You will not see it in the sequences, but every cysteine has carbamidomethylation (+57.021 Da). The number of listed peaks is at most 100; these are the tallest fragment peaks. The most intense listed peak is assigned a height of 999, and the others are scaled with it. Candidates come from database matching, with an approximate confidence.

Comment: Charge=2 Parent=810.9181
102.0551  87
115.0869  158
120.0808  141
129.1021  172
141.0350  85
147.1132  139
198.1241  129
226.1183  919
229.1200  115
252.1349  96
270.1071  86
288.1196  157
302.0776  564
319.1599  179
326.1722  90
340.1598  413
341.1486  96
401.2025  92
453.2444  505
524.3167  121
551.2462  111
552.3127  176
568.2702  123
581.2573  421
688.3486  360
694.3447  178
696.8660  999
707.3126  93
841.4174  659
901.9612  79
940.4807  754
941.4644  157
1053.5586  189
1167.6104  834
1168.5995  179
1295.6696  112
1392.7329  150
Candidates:
  LDPQNLVFIFDGDK | confident
PTMs: none | Calculated monoisotopic mass: 1619.8195 Da | Share of listed intensity explained: 76% | Backbone bonds with an ion: 10 of 13
Ions assigned: 147.1132 y1 | 319.1599 y3 | 581.2573 y5 | 694.3447 y6 | 841.4174 y7 | 940.4807 y8 | 1053.5586 y9 | 1167.6104 y10 | 1295.6696 y11 | 1392.7329 y12 | 696.8660 y12 2+ | 229.1200 b2 | 326.1722 b3 | 568.2702 b5 | 129.1021 y1-H2O | 688.3486 y12-NH3 2+ | 551.2462 b5-NH3 | 198.1241 PQ-CO internal | 226.1183 PQ internal | 341.1486 DPQ internal | 453.2444 PQNL internal | 552.3127 PQNLV internal | 120.0808 immonium F

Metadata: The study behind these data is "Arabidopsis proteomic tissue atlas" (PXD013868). Sample source (organism): Arabidopsis thaliana. Conditions of this sample: strain: Columbia-0; genotype: wild type. Cleaved with trypsin. How were the spectra acquired? On Q Exactive HF, using HCD.